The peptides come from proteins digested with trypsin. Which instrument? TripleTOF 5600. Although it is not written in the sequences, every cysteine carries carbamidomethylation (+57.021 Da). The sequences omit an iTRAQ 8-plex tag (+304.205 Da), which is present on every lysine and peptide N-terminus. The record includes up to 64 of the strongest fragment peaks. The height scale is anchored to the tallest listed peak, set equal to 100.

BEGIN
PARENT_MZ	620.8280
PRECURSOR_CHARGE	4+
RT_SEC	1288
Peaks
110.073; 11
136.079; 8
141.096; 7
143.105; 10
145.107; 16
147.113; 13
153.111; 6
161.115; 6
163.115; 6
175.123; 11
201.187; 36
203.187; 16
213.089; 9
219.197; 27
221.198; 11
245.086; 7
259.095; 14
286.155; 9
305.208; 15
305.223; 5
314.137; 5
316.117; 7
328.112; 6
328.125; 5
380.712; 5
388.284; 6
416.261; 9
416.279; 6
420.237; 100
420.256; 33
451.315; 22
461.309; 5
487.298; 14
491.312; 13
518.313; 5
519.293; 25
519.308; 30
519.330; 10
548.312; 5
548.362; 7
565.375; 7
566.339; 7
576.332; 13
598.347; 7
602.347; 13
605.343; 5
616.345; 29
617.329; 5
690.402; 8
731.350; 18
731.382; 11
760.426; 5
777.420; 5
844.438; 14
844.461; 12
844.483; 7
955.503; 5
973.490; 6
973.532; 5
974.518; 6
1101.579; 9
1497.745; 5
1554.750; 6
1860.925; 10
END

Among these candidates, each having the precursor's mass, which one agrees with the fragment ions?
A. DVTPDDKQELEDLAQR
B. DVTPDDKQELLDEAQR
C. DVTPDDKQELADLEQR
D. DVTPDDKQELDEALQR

Answer: D

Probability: 0.99
Assigned peaks:
416.261: y_3
487.298: y_4
616.345: y_5
731.382: y_6
844.461: y_7
973.490: y_8
1860.925: y_13
420.237: b_1
519.308: b_2
286.155: y_2-NH3
955.503: y_8-H2O
602.347: b_3-H2O
491.312: a_2
328.112: int. PDD